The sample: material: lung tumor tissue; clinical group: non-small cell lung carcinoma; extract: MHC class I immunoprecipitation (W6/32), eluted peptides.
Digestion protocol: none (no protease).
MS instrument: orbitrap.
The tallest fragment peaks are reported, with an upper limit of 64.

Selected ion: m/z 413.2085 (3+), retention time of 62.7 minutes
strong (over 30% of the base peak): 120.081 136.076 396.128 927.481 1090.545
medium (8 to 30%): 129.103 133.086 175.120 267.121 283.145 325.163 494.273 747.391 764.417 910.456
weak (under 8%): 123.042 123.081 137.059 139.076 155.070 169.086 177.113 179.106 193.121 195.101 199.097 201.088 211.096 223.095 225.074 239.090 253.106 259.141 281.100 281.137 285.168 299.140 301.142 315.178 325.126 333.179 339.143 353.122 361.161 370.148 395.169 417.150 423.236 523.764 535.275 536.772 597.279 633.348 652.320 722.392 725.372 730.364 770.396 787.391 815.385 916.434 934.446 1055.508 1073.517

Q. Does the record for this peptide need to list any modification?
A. No, nothing to report.

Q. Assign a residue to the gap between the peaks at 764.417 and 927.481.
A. Observed difference: 163.064. Matching residue: tyrosine (Y). Residue mass: 163.063.

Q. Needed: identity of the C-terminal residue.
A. The residue is arginine (R).

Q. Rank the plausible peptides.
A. FYYNRAFTR [0.99]

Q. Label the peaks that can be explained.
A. F immonium 120.081, Y immonium 136.076, y1 175.120, y2-NH3 259.141, a2 283.145, y3 423.236, y4 494.273, y8-H2O^2+ 536.772, int. YYNR 597.279, y5-NH3 633.348, y6-NH3 747.391, y6 764.417, a6 787.391, b6 815.385, y7-NH3 910.456, y7 927.481, y8-NH3 1073.517, y8 1090.545

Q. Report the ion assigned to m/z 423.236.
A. m/z 423.236 is identified as y3, representing the last 3 residues (FTR), charge 1+.

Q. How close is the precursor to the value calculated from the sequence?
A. The computed m/z is 413.2086; the error is therefore -0.3 ppm.

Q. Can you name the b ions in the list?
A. b6.

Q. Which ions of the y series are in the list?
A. y1, y3, y4, y6, y7 and y8.